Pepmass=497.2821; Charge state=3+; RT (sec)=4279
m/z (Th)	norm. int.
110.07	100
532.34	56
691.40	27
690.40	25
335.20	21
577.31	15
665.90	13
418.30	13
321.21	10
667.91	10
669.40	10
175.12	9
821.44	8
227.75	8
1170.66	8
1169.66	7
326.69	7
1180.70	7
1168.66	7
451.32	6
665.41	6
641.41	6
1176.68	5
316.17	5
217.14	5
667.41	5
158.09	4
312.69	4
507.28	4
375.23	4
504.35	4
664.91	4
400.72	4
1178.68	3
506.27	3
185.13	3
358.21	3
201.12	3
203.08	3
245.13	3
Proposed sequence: (tmtpro)-LNHMLAMLSR
Confidence in the match: 0.99
Molecular formula: C58[13C]7H113N17[15N]2O16S2
Calculated monoisotopic mass: 1488.8230 Da
Precursor error: +1.0 ppm
Share of listed intensity explained: 69%
Bond coverage: 8 of 9
Protein match: Protein FAM83D (FAM83D, Q9H4H8)
Protein positions: 542-551
Neutral mass: 1488.824 Da
Order taken from the database: L8-S9
Peaks accounted for: 110.07 is imm. H, 158.09 is y1-NH3, 175.12 is y1, 185.13 is internal LA, 201.12 is internal LS, 203.08 is internal AM, 245.13 is y2-NH3, 316.17 is internal MLA, 326.69 is b3-NH3(2+), 335.20 is b3(2+), 358.21 is y3-NH3, 375.23 is y3, 400.72 is b4(2+), 418.30 is b1, 504.35 is a2, 506.27 is y4, 532.34 is b2, 577.31 is y5, 641.41 is a3, 669.40 is b3, 690.40 is y6, 821.44 is y7

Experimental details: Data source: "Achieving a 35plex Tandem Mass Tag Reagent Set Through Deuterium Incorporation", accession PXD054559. The specimen is from Homo sapiens. Sample details: material: cells. The proteins were cleaved with trypsin. The fragments were produced by HCD.